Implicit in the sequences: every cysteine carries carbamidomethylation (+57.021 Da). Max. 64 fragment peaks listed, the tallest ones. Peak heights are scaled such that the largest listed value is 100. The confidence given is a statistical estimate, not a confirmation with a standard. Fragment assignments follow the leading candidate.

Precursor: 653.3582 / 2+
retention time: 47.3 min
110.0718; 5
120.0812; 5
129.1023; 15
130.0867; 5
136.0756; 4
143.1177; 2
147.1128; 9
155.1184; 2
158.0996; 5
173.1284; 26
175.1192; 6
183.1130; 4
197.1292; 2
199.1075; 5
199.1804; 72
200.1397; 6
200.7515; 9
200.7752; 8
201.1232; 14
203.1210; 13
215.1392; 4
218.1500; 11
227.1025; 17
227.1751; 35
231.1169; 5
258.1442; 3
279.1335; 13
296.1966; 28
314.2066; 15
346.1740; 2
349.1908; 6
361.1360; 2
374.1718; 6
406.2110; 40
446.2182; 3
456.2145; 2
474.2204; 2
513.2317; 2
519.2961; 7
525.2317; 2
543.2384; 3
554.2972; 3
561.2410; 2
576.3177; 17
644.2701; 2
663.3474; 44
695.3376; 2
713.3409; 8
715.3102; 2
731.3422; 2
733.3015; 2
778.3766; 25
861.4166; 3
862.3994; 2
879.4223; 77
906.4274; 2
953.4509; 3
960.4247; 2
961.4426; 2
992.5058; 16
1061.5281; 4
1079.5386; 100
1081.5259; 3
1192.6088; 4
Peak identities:
* 147.11 = y1
* 218.15 = y2
* 349.19 = y3
* 406.21 = y4
* 519.30 = y5
* 576.32 = y6
* 663.35 = y7
* 778.38 = y8
* 879.42 = y9
* 992.51 = y10
* 1079.54 = y11
* 227.18 = b2
* 314.21 = b3
* 129.10 = y1-H2O
* 130.09 = y1-NH3
* 200.14 = y2-H2O
* 201.12 = y2-NH3
* 861.42 = y9-H2O
* 862.40 = y9-NH3
* 1061.53 = y11-H2O
* 296.20 = b3-H2O
* 199.18 = a2
* 197.13 = IT-H2O internal
* 215.14 = IT internal
* 258.14 = SGI internal
* 361.14 = TDSG internal
Top candidate: ILSITDSGIGMAK, high
Modified residues: none; Formula: C56H100N14O19S; Precursor mass error: +0.7 ppm; Share of listed intensity explained: 75%; Bond coverage: 11 of 12; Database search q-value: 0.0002; Protein match: Heat shock protein 83 (412150, A0A7M7R608); Protein positions: 144-156

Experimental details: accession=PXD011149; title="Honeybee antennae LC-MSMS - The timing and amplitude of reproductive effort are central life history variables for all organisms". The analysed material came from Apis mellifera. Proteolysis was carried out with trypsin. Spectra from Q Exactive.